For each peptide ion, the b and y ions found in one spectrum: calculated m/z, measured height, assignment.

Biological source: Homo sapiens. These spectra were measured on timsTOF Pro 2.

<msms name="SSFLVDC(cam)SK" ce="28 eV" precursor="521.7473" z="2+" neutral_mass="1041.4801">
<productMz>394.175 509.202 608.271 721.355 868.423 955.455</productMz>
<h>0.679 0.755 1.000 0.208 0.514 0.250</h>
<label>"y3" "y4" "y5" "y6" "y7" "y8"</label>
</msms>

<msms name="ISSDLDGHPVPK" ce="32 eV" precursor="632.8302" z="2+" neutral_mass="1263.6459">
<productMz>634.367 862.478 922.427 1064.537 1151.569</productMz>
<h>0.859 0.680 0.641 1.000 0.321</h>
<label>"y6" "y8" "b9" "y10" "y11"</label>
</msms>

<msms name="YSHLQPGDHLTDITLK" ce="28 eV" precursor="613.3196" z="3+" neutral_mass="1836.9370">
<productMz>388.162 470.777 474.329 518.236 605.327 625.302 629.304 669.357 682.815 690.403 725.899 739.357 789.881 794.428 803.487 837.944 846.423 940.546 1035.464 1112.595</productMz>
<h>0.177 0.966 0.381 0.871 0.673 0.789 0.272 0.673 0.599 0.361 0.762 0.769 0.905 0.469 0.708 1.000 0.993 0.476 0.156 0.408</h>
<label>"b3" "y8^2" "y4" "b9^2" "y11^2" "b11^2" "b5" "y12^2" "b12^2" "y6" "y13^2" "b13^2" "b14^2" "y14^2" "y7" "y15^2" "b15^2" "y8" "b9" "y10"</label>
</msms>

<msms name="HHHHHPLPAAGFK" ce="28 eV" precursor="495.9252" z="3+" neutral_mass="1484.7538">
<productMz>275.125 343.655 412.184 422.240 497.249 537.796 549.243 590.330 596.797 606.325 670.331 674.855 686.302 703.414 800.466 896.439 937.525 1074.584</productMz>
<h>0.485 0.536 0.326 0.469 0.668 0.719 0.536 0.888 1.000 0.515 0.291 0.469 0.510 0.577 0.449 0.271 0.322 0.148</h>
<label>"b2" "b5^2" "b3" "y4" "b8^2" "y10^2" "b4" "y6" "b11^2" "y11^2" "b12^2" "y12^2" "b5" "y7" "y8" "b7" "y9" "y10"</label>
</msms>